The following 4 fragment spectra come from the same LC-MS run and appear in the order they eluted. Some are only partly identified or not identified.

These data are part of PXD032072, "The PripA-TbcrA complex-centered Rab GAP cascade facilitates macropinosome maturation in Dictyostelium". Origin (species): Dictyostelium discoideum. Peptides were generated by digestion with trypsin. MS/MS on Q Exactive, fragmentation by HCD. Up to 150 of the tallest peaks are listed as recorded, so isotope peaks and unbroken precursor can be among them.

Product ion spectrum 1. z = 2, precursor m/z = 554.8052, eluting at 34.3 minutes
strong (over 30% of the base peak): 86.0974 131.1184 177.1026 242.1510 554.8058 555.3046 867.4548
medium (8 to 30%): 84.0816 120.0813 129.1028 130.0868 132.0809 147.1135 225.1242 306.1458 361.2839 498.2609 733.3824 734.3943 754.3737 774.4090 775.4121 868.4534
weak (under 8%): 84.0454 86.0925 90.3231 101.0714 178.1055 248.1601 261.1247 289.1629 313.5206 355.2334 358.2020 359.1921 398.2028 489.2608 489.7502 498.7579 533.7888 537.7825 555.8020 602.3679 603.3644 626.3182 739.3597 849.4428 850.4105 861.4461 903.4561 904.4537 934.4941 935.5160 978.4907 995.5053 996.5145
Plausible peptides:
1. LQLQLDQTK and a sodium ion in place of a proton (+21.982 Da), position not fixed by the fragments (good)
Protein: PH domain-containing protein DDB_G0275795 (DDB_G0275795, Q1ZXL0)
Organism: Dictyostelium discoideum
Measured neutral mass: 1107.596 Da
Peak identities:
84.0454 Imm-Q-17
84.0816 Imm-K-17
86.0974 Imm-L/I
101.0714 Imm-Q
129.1028 y1-18
130.0868 y1-17
147.1135 y1
225.1242 b2-17
242.1510 b2
248.1601 y2
355.2334 b3
358.2020 y3-18
359.1921 y3-17
489.2608 y8-18^2+
489.7502 y8-17^2+
498.2609 y8^2+
498.7579 y8^2+ 13C
554.8058 precursor^2+
555.3046 precursor^2+ 13C
555.8020 precursor^2+ 13C2
626.3182 y5
733.3824 b6
754.3737 y6
849.4428 y7-18
861.4461 b7
867.4548 y7
868.4534 y7 13C
978.4907 y8-17
995.5053 y8
996.5145 y8 13C

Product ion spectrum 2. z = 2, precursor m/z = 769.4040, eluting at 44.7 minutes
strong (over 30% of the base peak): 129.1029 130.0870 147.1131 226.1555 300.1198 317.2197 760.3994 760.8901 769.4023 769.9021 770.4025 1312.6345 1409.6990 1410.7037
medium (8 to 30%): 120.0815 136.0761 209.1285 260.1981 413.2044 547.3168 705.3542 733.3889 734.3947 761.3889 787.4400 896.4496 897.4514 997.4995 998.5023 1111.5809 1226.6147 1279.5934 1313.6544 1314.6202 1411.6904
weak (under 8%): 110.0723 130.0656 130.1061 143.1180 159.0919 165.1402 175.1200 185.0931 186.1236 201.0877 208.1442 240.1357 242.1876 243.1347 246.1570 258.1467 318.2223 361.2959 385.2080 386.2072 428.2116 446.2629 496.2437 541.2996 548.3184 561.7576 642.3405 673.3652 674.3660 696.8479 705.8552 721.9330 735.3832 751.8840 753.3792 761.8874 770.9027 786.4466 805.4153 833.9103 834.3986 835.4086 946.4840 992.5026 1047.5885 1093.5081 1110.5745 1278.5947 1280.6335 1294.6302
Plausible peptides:
1. KPSDLTYWTEGLK (firm)
Modified residues: none
Precursor error: +7.2 ppm
Matched intensity: 78%
Protein: PH domain-containing protein DDB_G0275795 (DDB_G0275795, Q1ZXL0)
Organism: Dictyostelium discoideum
Measured neutral mass: 1536.793 Da
Peak identities:
129.1029 y1-18
130.0870 y1-17
130.1061 y1-18 13C
136.0761 Imm-Y
147.1131 y1
159.0919 Imm-W
185.0931 internal PS
208.1442 b2-18
209.1285 b2-17
226.1555 b2
242.1876 y2-18
260.1981 y2
300.1198 internal PSD
317.2197 y3
318.2223 y3 13C
413.2044 internal PSDL
428.2116 b4
446.2629 y4
496.2437 b8^2+
541.2996 b5
547.3168 y5
548.3184 y5 13C
642.3405 b6
696.8479 y12-17^2+
705.3542 y12^2+
705.8552 y12^2+ 13C
733.3889 y6
734.3947 y6 13C
760.3994 precursor-18^2+
760.8901 precursor-17^2+
761.3889 precursor-17^2+ 13C
761.8874 precursor-17^2+ 13C2
769.4023 precursor^2+
769.9021 precursor^2+ 13C
770.4025 precursor^2+ 13C2
770.9027 precursor^2+ 13C3
805.4153 b7
896.4496 y7
897.4514 y7 13C
997.4995 y8
998.5023 y8 13C
1110.5745 y9
1278.5947 b11
1294.6302 y11-18
1312.6345 y11
1409.6990 y12
1410.7037 y12 13C

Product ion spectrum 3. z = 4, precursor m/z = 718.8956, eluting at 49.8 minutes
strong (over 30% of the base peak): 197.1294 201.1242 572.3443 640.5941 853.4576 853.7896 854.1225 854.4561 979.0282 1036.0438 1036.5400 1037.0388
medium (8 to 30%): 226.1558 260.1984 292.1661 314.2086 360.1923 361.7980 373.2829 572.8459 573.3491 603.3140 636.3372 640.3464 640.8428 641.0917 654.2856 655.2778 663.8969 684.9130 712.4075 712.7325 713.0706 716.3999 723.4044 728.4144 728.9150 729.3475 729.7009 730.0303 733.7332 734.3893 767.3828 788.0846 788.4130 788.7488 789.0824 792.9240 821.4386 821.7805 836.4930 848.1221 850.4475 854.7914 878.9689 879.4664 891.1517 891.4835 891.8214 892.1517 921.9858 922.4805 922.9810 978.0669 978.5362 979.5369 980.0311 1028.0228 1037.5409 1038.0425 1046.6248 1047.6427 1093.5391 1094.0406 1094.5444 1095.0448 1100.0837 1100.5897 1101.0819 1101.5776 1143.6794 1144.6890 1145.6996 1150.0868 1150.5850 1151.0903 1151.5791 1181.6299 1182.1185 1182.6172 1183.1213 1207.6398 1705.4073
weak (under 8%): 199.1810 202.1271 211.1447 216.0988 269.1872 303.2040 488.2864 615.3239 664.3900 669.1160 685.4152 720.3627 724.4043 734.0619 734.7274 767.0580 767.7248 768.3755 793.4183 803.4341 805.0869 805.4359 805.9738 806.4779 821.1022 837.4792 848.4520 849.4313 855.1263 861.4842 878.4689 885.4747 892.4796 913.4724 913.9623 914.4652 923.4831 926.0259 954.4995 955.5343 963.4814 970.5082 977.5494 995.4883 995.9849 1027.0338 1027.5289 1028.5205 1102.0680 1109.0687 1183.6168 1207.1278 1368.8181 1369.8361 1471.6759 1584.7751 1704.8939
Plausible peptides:
1. SLLPVYKDLSGN[+0.9840]EESKRPENLEILK (fair)
2. SLLPVYKDLSGNEESKRPENLEILK via the M+1 peak (speculative)
Protein: PH domain-containing protein DDB_G0275795 (DDB_G0275795, Q1ZXL0)
Organism: Dictyostelium discoideum
Measured neutral mass: 2871.553 Da
Peak identities for the leading candidate:
201.1242 b2
202.1271 b2 13C
260.1984 y2
314.2086 b3
360.1923 internal PVY
373.2829 y3
603.3140 internal PVYKD
615.3239 y16^3+
636.3372 b12-17^2+
640.5941 y22^4+
640.8428 y22^4+ 13C
641.0917 y22^4+ 13C2
663.8969 y11^2+
716.3999 internal PVYKDL
728.4144 y12^2+
728.9150 y12^2+ 13C
788.4130 y20^3+
788.7488 y20^3+ 13C
789.0824 y20^3+ 13C2
792.9240 y13^2+
821.4386 y21^3+
821.7805 y21^3+ 13C
850.4475 y14^2+
853.7896 y22^3+
854.1225 y22^3+ 13C
854.4561 y22^3+ 13C2
854.7914 y22^3+ 13C3
878.9689 y15^2+
879.4664 y15^2+ 13C
891.4835 y23^3+
891.8214 y23^3+ 13C
892.1517 y23^3+ 13C2
892.4796 y23^3+ 13C3
913.4724 y16-18^2+
913.9623 y16-17^2+
914.4652 y16-17^2+ 13C
922.4805 y16^2+
922.9810 y16^2+ 13C
923.4831 y16^2+ 13C2
955.5343 y8
970.5082 y17-17^2+
979.0282 y17^2+
979.5369 y17^2+ 13C
980.0311 y17^2+ 13C2
1028.0228 y18-17^2+
1028.5205 y18-17^2+ 13C
1036.5400 y18^2+
1037.0388 y18^2+ 13C
1037.5409 y18^2+ 13C2
1038.0425 y18^2+ 13C3
1100.5897 y19^2+
1101.0819 y19^2+ 13C
1101.5776 y19^2+ 13C2
1182.1185 y20^2+
1182.6172 y20^2+ 13C
1183.1213 y20^2+ 13C2
1183.6168 y20^2+ 13C3

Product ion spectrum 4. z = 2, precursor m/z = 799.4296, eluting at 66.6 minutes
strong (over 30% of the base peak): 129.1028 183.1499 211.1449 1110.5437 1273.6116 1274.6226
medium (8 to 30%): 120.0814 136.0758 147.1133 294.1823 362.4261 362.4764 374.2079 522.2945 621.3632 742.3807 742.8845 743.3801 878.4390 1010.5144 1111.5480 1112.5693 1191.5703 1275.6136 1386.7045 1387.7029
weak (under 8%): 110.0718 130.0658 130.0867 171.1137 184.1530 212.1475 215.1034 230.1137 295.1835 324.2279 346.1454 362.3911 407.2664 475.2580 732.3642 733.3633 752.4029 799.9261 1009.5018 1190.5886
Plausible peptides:
1. IPIYTQEMVDIFK via the M+1 peak (firm)
Modified residues: none
Matched intensity: 80%
Protein: Myosin-2 heavy chain (mhcA, P08799)
Organism: Dictyostelium discoideum
Measured neutral mass: 1596.845 Da (M+1 peak)
Peak identities:
120.0814 Imm-F
129.1028 y1-18
130.0867 y1-17
136.0758 Imm-Y
147.1133 y1
183.1499 a2
184.1530 a2 13C
211.1449 b2
212.1475 b2 13C
215.1034 internal VD
230.1137 internal TQ
294.1823 y2
295.1835 y2 13C
324.2279 b3
346.1454 internal MVD
374.2079 internal PIY
407.2664 y3
475.2580 internal PIYT
522.2945 y4
621.3632 y5
742.3807 y12^2+
742.8845 y12^2+ 13C
743.3801 y12^2+ 13C2
752.4029 y6
1009.5018 y8
1110.5437 y9
1111.5480 y9 13C
1190.5886 b10
1273.6116 y10
1274.6226 y10 13C
1386.7045 y11
1387.7029 y11 13C